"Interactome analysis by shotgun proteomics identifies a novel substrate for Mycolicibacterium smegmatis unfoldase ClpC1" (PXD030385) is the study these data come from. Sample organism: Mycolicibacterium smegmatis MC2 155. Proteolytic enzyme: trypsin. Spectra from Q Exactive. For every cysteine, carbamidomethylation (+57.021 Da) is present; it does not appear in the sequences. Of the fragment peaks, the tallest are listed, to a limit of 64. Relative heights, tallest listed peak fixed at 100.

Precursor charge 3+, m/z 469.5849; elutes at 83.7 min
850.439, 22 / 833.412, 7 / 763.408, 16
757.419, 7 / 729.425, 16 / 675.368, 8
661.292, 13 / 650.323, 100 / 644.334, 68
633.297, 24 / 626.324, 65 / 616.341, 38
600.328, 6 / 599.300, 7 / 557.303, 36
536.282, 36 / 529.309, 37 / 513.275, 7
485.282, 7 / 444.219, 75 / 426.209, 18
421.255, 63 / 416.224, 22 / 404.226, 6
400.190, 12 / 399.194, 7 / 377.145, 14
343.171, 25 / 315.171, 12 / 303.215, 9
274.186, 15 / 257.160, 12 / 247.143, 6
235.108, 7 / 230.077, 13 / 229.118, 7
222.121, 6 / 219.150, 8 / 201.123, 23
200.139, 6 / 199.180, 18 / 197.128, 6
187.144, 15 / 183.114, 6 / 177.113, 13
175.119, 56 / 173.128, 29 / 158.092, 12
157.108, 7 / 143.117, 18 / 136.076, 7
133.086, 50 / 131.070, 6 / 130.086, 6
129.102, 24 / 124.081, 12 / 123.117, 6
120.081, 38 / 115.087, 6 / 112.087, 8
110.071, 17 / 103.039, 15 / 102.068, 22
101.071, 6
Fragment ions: 175.119 y1 +R, 274.186 y2 +V, 421.255 y3 +F, 536.282 y4 +D, 650.323 y5 +N, 763.408 y6 +I, 850.439 y7 +S, 343.171 b3 +RGE, 444.219 b4 +T, 557.303 b5 +L, 644.334 b6 +S, 757.419 b7 +I, 157.108 y1-H2O, 158.092 y1-NH3, 257.160 y2-NH3, 404.226 y3-NH3, 633.297 y5-NH3, 833.412 y7-NH3, 426.209 b4-H2O, 626.324 b6-H2O, 416.224 a4, 529.309 a5, 616.341 a6, 729.425 a7, 173.128 internal LS-CO, 183.114 internal LS-H2O, 201.123 internal LS, 219.150 internal FV-CO, 230.077 internal ND, 247.143 internal FV, 377.145 internal NDF, 112.087 R-NH3 immonium, 120.081 F immonium
Putative peptide: RGETLSINDFVR [99%]
Calculated monoisotopic mass: 1405.7314 Da | Bond coverage: 9 of 11 | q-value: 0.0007 | Protein match: Ribosomal RNA small subunit methyltransferase A (ksgA, A0R3D9) | Protein positions: 255-266 | Precursor neutral mass: 1405.733 Da | Residues the ladder does not order: R1-E3